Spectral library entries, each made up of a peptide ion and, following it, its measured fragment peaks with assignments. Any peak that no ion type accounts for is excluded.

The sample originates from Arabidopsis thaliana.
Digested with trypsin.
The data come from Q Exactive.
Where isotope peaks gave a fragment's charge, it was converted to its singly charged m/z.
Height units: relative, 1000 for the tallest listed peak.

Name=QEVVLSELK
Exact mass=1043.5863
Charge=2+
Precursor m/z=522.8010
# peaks
    129.102 189 y1-H2O
    130.086 68 y1-NH3
    147.112 222 y1
    201.122 71 LS internal
    217.081 55 SE internal
    230.112 183 a2
    240.097 188 b2-H2O
    241.081 88 b2-NH3
    258.107 140 b2
    260.195 501 y2
    312.154 196 LSE-H2O internal
    330.164 116 LSE internal
    339.164 158 b3-H2O
    340.148 293 b3-NH3
    371.227 84 y3-H2O
    438.233 168 b4-H2O
    439.217 124 b4-NH3
    476.270 578 y4
    551.314 77 b5-H2O
    589.354 1000 y5
    688.421 802 y6
    767.388 219 b7-H2O
    787.488 590 y7
    916.530 65 y8
P(correct): 99%

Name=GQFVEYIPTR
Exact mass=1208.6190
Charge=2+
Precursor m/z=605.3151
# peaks
    120.081 250 imm F
    169.060 29 b2-NH3
    175.119 34 y1
    186.087 462 b2
    219.148 77 FV-CO internal
    247.144 39 FV internal
    333.155 81 b3
    373.218 303 y3
    486.304 146 y4
    649.365 283 y5
    778.407 1000 y6
    877.479 456 y7
    1024.543 548 y8
P(correct): 99%